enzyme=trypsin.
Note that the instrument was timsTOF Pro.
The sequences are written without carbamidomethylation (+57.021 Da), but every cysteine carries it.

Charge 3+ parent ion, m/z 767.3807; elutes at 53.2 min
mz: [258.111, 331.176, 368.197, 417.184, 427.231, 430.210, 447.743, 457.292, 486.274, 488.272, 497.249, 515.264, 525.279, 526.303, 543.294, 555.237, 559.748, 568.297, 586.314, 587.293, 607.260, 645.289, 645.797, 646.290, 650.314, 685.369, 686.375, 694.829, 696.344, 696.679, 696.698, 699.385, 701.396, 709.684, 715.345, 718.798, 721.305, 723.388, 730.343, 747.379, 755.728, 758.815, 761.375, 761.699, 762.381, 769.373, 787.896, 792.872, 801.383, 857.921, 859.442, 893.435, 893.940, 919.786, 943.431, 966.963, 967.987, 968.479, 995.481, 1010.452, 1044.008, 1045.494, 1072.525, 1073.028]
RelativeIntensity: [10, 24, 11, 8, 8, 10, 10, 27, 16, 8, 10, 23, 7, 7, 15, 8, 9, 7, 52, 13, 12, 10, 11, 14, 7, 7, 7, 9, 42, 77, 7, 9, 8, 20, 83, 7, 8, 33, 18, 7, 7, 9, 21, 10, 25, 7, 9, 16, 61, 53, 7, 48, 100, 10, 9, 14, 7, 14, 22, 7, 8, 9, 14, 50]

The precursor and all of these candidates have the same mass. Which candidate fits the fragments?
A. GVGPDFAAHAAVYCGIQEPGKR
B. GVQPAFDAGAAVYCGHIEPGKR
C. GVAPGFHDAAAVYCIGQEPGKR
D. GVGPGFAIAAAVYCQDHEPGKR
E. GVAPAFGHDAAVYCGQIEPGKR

Choose D, GVGPGFAIAAAVYCQDHEPGKR. Counting the matched b and y ions gives 5 for A, 3 for B, 2 for C, 15 for D and 3 for E.

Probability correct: 99%
Marked peaks:
- 457.292: y4
- 723.388: y6
- 645.289: y10^2
- 694.829: y11^2
- 730.343: y12^2
- 801.383: y14^2
- 857.921: y15^2
- 893.435: y16^2
- 966.963: y17^2
- 995.481: y18^2
- 1044.008: y19^2
- 696.344: y19^3
- 1072.525: y20^2
- 368.197: b5
- 515.264: b6
- 699.385: b8
- 555.237: y9-NH3^2
- 792.872: y14-NH3^2
- 497.249: b6-H2O
- 568.297: b7-H2O
- 761.375: precursor-H2O^3
- 761.699: precursor-NH3^3
- 486.274: PGFAI internal
- 696.679: y19^3 isotope
- 893.940: y16^2 isotope